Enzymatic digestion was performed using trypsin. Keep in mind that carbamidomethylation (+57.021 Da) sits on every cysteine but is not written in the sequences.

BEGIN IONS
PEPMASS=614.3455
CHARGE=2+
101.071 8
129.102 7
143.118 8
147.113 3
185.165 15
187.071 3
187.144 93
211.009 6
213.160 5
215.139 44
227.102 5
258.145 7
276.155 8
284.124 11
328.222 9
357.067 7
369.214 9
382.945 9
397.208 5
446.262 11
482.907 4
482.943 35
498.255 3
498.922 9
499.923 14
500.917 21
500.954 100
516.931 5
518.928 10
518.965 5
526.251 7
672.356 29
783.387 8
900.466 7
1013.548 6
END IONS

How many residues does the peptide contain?
11 residues long.

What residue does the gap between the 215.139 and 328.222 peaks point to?
That is a gap of 113.083, so it matches leucine or isoleucine (L/I) (residue mass 113.084).

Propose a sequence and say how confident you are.
TLLVEPEGIEK
Posterior probability: 0.99
Also possible: none found

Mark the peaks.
[(147.11, "y1 +K"), (276.16, "y2 +E"), (446.26, "y4 +GI"), (672.36, "y6 +PE"), (900.47, "y8 +VE"), (1013.55, "y9 +L"), (215.14, "b2 +TL"), (328.22, "b3 +L"), (129.10, "y1-H2O"), (258.15, "y2-H2O"), (783.39, "y7-H2O"), (187.14, "a2"), (185.17, "internal-LV-CO"), (187.07, "internal-EG"), (213.16, "internal-LV"), (227.10, "internal-EP"), (284.12, "internal-PEG"), (397.21, "internal-PEGI"), (526.25, "internal-PEGIE")]